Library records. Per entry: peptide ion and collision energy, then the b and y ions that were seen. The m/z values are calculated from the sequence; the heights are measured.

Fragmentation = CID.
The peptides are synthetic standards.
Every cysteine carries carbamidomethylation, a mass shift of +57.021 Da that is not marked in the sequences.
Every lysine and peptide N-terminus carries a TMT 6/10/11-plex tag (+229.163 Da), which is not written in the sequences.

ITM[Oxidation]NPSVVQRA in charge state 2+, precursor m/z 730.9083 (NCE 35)
1. 343.254 <50> b1
2. 686.384 <100> b10(2+)
3. 705.380 <50> b4
4. 756.436 <50> y7
5. 1118.562 <50> y10

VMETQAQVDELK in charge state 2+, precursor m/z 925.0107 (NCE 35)
1. 329.239 <30> b1
2. 376.276 <43> y1
3. 460.279 <24> b2
4. 489.360 <40> y2
5. 589.322 <50> b3
6. 618.402 <93> y3
7. 690.369 <24> b4
8. 695.375 <1> y10(2+)
9. 733.429 <42> y4
10. 760.895 <3> y11(2+)
11. 818.428 <42> b5
12. 832.498 <39> y5
13. 889.465 <34> b6
14. 960.556 <18> y6
15. 1017.524 <37> b7
16. 1031.593 <53> y7
17. 1116.592 <25> b8
18. 1159.652 <15> y8
19. 1231.619 <100> b9
20. 1260.700 <47> y9
21. 1360.662 <28> b10
22. 1389.742 <15> y10
23. 1473.746 <22> b11
24. 1520.783 <34> y11

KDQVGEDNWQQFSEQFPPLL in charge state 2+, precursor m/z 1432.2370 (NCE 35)
1. 439.292 <12> y4
2. 586.360 <3> y5
3. 587.428 <4> b1
4. 702.455 <19> b2
5. 829.931 <4> b10(2+)
6. 830.514 <6> b3
7. 893.960 <12> b11(2+)
8. 929.582 <8> b4
9. 930.493 <3> y8
10. 967.494 <7> b12(2+)
11. 986.604 <2> b5
12. 1011.010 <4> b13(2+)
13. 1075.531 <9> b14(2+)
14. 1115.646 <7> b6
15. 1139.561 <66> b15(2+)
16. 1205.620 <6> y10
17. 1213.095 <100> b16(2+)
18. 1230.673 <35> b7
19. 1261.621 <5> b17(2+)
20. 1310.148 <3> b18(2+)
21. 1344.716 <6> b8
22. 1366.690 <15> b19(2+)
23. 1530.795 <7> b9
24. 1633.801 <1> y13
25. 1658.854 <10> b10
26. 1786.912 <7> b11
27. 1933.981 <7> b12
28. 1934.892 <5> y16

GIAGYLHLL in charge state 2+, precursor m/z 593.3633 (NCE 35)
1. 382.245 <5> y3
2. 471.313 <100> b3
3. 495.329 <2> y4
4. 527.816 <54> b8(2+)
5. 528.334 <2> b4
6. 691.398 <7> b5
7. 804.482 <40> b6
8. 941.541 <4> b7